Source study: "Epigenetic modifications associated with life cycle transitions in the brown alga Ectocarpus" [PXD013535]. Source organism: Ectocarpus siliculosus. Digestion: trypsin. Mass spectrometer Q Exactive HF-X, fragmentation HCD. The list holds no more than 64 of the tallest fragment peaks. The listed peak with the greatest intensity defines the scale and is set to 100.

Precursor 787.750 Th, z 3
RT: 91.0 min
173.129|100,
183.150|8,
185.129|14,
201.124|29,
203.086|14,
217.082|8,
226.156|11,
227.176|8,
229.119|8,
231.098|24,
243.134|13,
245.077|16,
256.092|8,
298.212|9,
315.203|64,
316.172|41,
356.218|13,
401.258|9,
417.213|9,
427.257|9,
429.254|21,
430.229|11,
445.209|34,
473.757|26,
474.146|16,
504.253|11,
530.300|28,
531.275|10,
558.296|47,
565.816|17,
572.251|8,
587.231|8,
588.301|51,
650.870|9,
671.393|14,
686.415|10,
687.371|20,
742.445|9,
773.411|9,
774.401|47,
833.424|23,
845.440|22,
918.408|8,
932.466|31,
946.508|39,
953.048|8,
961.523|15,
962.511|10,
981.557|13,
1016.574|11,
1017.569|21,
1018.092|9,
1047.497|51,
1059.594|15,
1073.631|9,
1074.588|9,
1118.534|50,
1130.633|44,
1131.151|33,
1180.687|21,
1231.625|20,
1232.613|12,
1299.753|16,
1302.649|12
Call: MEKPLYALLALADSASVGTDPAK
Estimated confidence: confident
PTMs: none | Chemical formula: C105H173N25O34S | Calculated mass: 2360.2297 Da | Share of listed intensity explained: 51% | Backbone bonds with an ion: 14 of 22 | From protein: Mitochondrial Processing Peptidase alpha subunit (MPP, D8LCU2) | Protein positions: 383-405 | Species: Ectocarpus siliculosus | Precursor neutral mass: 2360.228 Da | Residues the ladder does not order: M1-A7, P21-K23
Ion assignments: 315.203 is y3; 430.229 is y4; 531.275 is y5; 588.301 is y6; 687.371 is y7; 774.401 is y8; 845.440 is y9; 932.466 is y10; 1047.497 is y11; 1118.534 is y12; 1231.625 is y13; 1302.649 is y14; 833.424 is b7; 417.213 is b7^2; 946.508 is b8; 473.757 is b8^2; 1059.594 is b9; 530.300 is b9^2; 1130.633 is b10; 565.816 is b10^2; 201.124 is y2-NH3; 185.129 is AL internal; 217.082 is TD internal; 226.156 is KP internal; 227.176 is LL internal; 298.212 is ALL internal